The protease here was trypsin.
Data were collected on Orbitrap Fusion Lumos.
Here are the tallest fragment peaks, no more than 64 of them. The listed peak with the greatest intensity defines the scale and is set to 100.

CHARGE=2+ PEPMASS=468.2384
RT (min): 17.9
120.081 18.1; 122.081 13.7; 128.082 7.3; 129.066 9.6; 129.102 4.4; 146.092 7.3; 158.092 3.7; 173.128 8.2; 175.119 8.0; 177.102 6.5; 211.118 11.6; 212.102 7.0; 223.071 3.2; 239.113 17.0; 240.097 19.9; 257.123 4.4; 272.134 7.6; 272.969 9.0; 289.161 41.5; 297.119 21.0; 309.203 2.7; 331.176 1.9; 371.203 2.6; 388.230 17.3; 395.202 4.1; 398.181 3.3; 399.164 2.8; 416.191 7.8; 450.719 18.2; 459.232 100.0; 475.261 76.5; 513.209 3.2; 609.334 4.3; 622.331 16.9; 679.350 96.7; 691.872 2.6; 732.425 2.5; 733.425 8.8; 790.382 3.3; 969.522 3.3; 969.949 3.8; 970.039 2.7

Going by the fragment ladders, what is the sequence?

For precursor m/z 468.2384 and charge 2+: neutral mass 934.462 Da.

The y ladder begins at 19.018 (water plus a proton) and is read from the C-terminus:
y1 175.119: +156.101 = R
y? 289.161: +114.042 = tentatively N, or G + G
y? 388.230: +99.069 = V
y? 475.261: +87.031 = S
y? 622.331: +147.070 = F
y? 679.350: +57.019 = G
The last y ion falls 256.12 short of MH+, which corresponds to tentatively Q + Q

So far the sequence reads {256.12}GFSV{114.042}R, with masses in place of the unread parts.

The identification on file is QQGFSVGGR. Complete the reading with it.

Gap 256.12 -> QQ (256.117)
Gap 114.042 -> GG (114.043)
Peptide mass: 934.462 Da (calculated).

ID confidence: secure
Labelled peaks: 175.119 -> y1; 289.161 -> y3; 388.230 -> y4; 475.261 -> y5; 622.331 -> y6; 679.350 -> y7; 257.123 -> b2; 158.092 -> y1-NH3; 272.134 -> y3-NH3; 371.203 -> y4-NH3; 331.176 -> y7-H2O^2; 790.382 -> y8-NH3; 395.202 -> y8-H2O^2; 239.113 -> b2-H2O; 240.097 -> b2-NH3; 297.119 -> b3-NH3; 459.232 -> parent-H2O^2; 120.081 -> imm. F